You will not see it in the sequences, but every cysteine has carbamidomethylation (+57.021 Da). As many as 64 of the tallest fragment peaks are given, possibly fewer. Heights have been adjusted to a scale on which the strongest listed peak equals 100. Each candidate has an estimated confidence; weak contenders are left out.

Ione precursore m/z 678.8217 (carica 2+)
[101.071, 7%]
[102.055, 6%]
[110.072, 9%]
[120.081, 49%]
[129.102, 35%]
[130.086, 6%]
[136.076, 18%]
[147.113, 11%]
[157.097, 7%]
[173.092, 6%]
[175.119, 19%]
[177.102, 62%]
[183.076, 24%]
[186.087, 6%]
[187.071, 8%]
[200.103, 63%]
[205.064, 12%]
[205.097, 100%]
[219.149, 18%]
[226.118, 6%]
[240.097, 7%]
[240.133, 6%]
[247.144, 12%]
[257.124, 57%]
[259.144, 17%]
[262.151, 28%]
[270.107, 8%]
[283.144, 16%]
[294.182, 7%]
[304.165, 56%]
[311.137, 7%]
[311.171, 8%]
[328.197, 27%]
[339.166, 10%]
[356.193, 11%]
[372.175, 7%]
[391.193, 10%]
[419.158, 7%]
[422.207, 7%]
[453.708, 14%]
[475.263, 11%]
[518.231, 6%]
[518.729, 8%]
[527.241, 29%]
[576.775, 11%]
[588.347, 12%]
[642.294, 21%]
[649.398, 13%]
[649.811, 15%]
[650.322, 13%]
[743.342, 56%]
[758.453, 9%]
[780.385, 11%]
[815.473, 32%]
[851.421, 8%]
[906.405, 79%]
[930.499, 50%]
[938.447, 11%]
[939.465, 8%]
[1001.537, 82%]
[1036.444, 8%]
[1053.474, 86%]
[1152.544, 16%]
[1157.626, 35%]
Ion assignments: {"b_2": 205.097, "y_8": 1053.474, "y_7": 906.405, "a_2": 177.102, "b_3": 304.165, "y_6": 743.342, "imm F": 120.081, "y_8^2": 527.241, "y_2": 262.151, "y_5": 642.294, "y_1": 175.119, "internal FV-CO": 219.149, "imm Y": 136.076, "internal FY-CO": 283.144, "y_9": 1152.544, "y_7^2": 453.708, "internal FV": 247.144, "y_9^2": 576.775, "y_3": 391.193, "imm H": 110.072, "y_8-NH3": 1036.444, "y_8-NH3^2": 518.729, "internal FY": 311.137, "y_6^2": 372.175, "y_8-H2O^2": 518.231, "imm E": 102.055}
Candidates:
* GFVFYTNHESR (0.99)
Modified residues: none
Chemical formula: C62H85N17O18
Explained intensity: 53%
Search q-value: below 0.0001
Observed mass: 1355.629 Da
Residues whose order the peaks leave open: G1-F2, N7-H8
Likely also present: AQGVADGGLLTQAR, 2+, precursor 678.87. Ions: b_2 200.103, b_3 257.124, b_4 356.193, y_4 475.263, y_5 588.347, y_7 758.453, y_8 815.473, y_9 930.499, y_10 1001.537, y_12 1157.626

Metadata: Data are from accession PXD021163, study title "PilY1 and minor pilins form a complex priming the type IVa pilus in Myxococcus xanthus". The biological source of the sample is Myxococcus xanthus DK 1622. Recorded for this sample: strain: DK1622 derivative. Digest: trypsin. Mass spectrometer: Q Exactive.